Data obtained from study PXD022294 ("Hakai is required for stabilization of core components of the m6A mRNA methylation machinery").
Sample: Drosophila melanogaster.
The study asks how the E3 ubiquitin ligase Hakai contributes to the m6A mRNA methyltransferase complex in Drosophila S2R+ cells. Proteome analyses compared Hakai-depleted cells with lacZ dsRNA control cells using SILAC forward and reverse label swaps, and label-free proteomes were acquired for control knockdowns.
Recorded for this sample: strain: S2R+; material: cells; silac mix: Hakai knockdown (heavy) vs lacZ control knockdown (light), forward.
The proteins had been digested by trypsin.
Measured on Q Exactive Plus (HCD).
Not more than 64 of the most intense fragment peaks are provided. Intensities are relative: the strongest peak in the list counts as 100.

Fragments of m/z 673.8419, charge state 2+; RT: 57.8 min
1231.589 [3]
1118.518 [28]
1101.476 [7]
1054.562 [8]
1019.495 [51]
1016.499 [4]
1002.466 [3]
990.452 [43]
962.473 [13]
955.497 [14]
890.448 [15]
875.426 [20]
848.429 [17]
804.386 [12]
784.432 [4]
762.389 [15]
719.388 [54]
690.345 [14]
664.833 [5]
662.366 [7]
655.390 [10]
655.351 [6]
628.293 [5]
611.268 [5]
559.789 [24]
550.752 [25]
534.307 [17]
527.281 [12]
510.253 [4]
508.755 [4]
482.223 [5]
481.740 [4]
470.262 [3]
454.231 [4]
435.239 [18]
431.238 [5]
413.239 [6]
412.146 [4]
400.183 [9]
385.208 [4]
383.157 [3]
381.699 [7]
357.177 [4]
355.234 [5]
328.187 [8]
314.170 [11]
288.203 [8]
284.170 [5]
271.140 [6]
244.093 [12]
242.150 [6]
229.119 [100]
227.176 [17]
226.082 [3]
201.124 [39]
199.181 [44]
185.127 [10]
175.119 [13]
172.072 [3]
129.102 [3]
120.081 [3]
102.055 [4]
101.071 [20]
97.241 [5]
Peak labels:
| m/z | ion |
|---|---|
| 175.119 | y1 |
| 288.203 | y2 |
| 435.239 | y3 |
| 534.307 | y4 |
| 662.366 | y5 |
| 719.388 | y6 |
| 848.429 | y7 |
| 962.473 | y8 |
| 481.740 | y8++ |
| 1019.495 | y9 |
| 510.253 | y9++ |
| 559.789 | y10++ |
| 229.119 | b2 |
| 328.187 | b3 |
| 385.208 | b4 |
| 628.293 | b6 |
| 655.390 | y6-CH4SO |
| 784.432 | y7-CH4SO |
| 955.497 | y9-CH4SO |
| 1002.466 | y9-NH3 |
| 1054.562 | y10-CH4SO |
| 482.223 | b5-NH3 |
| 611.268 | b6-NH3 |
| 201.124 | a2 |
| 664.833 | parent-H2O++ |
| 172.072 | GN internal |
| 226.082 | NE-H2O internal |
| 244.093 | NE internal |
| 271.140 | VGN internal |
| 400.183 | EVGN internal |
| 101.071 | imm(Q) |
| 102.055 | imm(E) |
Best hit: VEVGNEGQVM[+15.9949]LR
Probability correct: 99%
PTMs: oxidation on M10
Formula: C55H95N17O20S
Mass error: +2.4 ppm
Explained intensity: 58%
Bond coverage: 10 of 11
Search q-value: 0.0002
Neutral mass: 1345.669 Da
Order not fixed by the main ion series: V1-E2